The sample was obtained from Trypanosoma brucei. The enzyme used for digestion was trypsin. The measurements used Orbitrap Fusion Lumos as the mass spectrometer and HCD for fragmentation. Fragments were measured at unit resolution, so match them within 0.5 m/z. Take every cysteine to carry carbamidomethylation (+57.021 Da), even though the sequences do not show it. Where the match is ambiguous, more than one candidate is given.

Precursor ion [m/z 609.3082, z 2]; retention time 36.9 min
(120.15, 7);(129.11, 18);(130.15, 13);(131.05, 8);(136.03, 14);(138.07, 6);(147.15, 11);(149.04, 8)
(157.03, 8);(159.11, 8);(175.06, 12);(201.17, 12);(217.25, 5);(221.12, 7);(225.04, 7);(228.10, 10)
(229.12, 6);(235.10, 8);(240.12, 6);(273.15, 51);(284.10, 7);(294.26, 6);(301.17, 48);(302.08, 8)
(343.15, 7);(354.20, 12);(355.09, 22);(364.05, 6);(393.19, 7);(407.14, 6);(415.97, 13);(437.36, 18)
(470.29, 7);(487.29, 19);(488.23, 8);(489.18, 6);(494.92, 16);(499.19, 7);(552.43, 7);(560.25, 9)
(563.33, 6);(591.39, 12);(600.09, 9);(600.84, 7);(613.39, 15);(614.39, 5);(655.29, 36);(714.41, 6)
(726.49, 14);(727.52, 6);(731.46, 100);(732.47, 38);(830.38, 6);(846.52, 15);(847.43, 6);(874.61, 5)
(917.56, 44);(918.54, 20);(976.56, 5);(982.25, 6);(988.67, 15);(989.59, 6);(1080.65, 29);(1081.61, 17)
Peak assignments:
175.06	y1
393.19	y3
563.33	y5
731.46	y7
846.52	y8
917.56	y9
1080.65	y10
301.17	b2
487.29	b4
655.29	b6
726.49	b7
714.41	y7-NH3
354.20	b3-H2O
273.15	a2
120.15	Imm-F
136.03	Imm-Y
488.23	b4 iso1
727.52	b7 iso1
732.47	y7 iso1
847.43	y8 iso1
918.54	y9 iso1
1081.61	y10 iso1
Ranking:
#1 HYADPAAVAFR [confident]
Mods: none
Elemental formula: C56H80N16O15
Bond coverage: 8 of 10
Measured neutral mass: 1216.602 Da